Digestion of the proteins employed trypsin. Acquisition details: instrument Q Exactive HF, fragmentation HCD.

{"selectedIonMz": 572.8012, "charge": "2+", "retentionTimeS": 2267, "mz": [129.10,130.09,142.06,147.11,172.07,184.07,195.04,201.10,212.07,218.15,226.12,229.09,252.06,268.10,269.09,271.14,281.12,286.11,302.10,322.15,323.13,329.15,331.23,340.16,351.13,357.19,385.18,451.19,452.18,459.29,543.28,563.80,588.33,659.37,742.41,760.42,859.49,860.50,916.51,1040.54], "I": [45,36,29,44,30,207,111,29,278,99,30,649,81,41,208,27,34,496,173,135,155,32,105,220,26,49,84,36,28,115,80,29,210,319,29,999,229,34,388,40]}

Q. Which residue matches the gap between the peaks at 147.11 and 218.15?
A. The observed gap, 71.04, agrees with the residue mass of alanine (A), 71.04.

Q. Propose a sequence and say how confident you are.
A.
1. NNGVTAEQLAK (0.99)

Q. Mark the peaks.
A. 760.42: y7, 229.09: b2, 286.11: b3, 916.51: y9, 659.37: y6, 212.07: b2-17, 859.49: y8, 588.33: y5, 269.09: b3-17, 459.29: y4, 331.23: y3, 218.15: y2, 385.18: b4, 357.19: a4, 129.10: y1-18, 147.11: y1, 268.10: b3-18, 130.09: y1-17, 329.15: internal AEQ, 172.07: internal NG, 742.41: y7-18, 201.10: a2, 563.80: precursor-18^2, 271.14: internal NGV

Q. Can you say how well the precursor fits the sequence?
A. The theoretical value, m/z 572.8015, yields a relative error of -0.5 ppm.

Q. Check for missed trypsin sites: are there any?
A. No, none.

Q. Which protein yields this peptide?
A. L-lactate dehydrogenase (ldh, A0A3Q8CCF5, Liquorilactobacillus hordei), residues 204 to 214.

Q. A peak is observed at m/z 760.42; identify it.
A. m/z 760.42, ion y7, the last 7 residues (TAEQLAK), charge 1+.